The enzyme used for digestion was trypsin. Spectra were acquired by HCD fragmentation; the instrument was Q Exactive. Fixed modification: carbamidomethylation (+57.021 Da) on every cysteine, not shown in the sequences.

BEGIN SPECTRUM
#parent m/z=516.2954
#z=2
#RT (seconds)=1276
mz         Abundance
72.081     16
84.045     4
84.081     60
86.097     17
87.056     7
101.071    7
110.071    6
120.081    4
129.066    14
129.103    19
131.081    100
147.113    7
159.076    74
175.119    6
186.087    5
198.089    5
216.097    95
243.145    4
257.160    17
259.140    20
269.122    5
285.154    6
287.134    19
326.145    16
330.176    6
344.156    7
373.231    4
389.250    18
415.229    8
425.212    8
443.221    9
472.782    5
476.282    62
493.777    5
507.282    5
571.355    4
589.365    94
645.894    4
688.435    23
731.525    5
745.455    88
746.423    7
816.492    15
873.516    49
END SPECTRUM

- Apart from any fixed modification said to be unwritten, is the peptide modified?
  Yes - a diglycine remnant of ubiquitin on K9.

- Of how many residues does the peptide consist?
  10 residues.

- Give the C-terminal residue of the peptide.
  Lysine, written K.

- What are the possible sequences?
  {"SAGAGVISK[+114.0429]K": "99%"}

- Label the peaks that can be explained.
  {"131.081": "a2", "216.097": "b3", "589.365": "y4", "745.455": "y6", "159.076": "b2", "476.282": "y3", "84.081": "imm K-NH3", "873.516": "y8", "688.435": "y5", "259.140": "a4", "287.134": "b4", "129.103": "y1-H2O", "389.250": "y2", "86.097": "imm L/I", "326.145": "b5-H2O", "72.081": "imm V", "816.492": "y7", "129.066": "internal AG", "443.221": "b6", "415.229": "a6", "425.212": "b6-H2O", "101.071": "internal AG-CO", "344.156": "b5", "147.113": "y1", "330.176": "internal SK[+114.0429]", "285.154": "internal GAGV", "186.087": "internal GAG", "198.089": "b3-H2O", "269.122": "b4-H2O", "472.782": "y9++", "571.355": "y4-H2O", "373.231": "y6++"}

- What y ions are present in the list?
  y1, y2, y3, y4, y5, y6, y7, y8 and y9.